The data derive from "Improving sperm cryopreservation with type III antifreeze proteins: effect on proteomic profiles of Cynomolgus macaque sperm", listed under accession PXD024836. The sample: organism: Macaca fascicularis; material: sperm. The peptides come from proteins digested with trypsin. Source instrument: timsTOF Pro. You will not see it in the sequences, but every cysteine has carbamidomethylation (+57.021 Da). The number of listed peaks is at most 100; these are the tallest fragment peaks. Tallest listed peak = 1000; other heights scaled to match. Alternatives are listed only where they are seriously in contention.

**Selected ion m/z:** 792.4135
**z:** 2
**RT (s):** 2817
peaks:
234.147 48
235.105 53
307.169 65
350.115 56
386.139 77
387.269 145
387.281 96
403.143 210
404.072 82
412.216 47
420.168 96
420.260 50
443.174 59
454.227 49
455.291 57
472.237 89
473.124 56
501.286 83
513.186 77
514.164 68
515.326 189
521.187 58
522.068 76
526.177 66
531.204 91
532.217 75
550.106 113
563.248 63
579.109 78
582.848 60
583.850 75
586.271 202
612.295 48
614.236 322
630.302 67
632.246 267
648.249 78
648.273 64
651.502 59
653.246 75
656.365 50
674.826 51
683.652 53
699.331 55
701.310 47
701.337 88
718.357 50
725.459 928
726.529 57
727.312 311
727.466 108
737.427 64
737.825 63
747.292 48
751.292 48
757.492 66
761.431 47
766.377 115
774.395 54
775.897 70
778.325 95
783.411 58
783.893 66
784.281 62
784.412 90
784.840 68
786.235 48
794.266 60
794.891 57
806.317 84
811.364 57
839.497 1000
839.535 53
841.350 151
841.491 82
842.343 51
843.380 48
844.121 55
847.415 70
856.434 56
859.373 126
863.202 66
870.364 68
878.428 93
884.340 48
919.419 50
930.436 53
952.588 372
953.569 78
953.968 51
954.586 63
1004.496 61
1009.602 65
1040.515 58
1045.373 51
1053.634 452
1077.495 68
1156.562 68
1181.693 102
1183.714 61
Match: DGTEQTINPIQIVR
P(correct): 99%
Modifications: none; Mass error: -12.0 ppm; Explained intensity: 43%; Bond coverage: 7 of 13; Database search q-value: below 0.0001; Neutral mass: 1582.812 Da
Matched peaks: 387.269 y3 | 403.143 b4 | 420.260 y7^2 | 472.237 EQTI internal | 513.186 b5-18 | 515.326 y4 | 531.204 b5 | 614.236 b6-18 | 632.246 b6 | 725.459 y6 | 783.411 precursor-18^2 | 839.497 y7 | 842.343 b8-17 | 859.373 b8 | 952.588 y8 | 1053.634 y9 | 1181.693 y10